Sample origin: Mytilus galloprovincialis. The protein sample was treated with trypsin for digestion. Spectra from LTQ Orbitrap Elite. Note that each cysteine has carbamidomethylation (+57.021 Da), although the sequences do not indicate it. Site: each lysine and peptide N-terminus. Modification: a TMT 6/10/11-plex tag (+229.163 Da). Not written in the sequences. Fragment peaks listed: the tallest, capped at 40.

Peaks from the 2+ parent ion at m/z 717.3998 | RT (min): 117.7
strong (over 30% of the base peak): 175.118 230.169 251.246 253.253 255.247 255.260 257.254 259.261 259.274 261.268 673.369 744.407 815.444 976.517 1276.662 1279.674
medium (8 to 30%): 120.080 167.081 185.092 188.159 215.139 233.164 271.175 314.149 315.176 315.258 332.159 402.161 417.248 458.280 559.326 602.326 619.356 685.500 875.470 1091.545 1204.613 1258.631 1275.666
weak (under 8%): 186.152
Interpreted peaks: {"175.118": "y1", "619.356": "y5", "875.470": "y8", "976.517": "y9", "1091.545": "y10", "458.280": "b2", "559.326": "b3", "673.369": "b4", "744.407": "b5", "815.444": "b6", "271.175": "y2-17", "602.326": "y5-17", "315.258": "a1", "314.149": "internal-PSF-18", "332.159": "internal-PSF", "402.161": "internal-DTNA", "120.080": "immonium F", "230.169": "cleaved tag"}
Candidate sequences:
1. IDTNAAPSFIR	99%
Error: -1.9 ppm
Backbone bonds with an ion: 7 of 10
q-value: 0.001
From protein: Hemicentin (MGAL_10B047027, A0A8B6FU41)
Taxon: Mytilus galloprovincialis
Neutral mass: 1432.785 Da
Specificity: one end was not made by the enzyme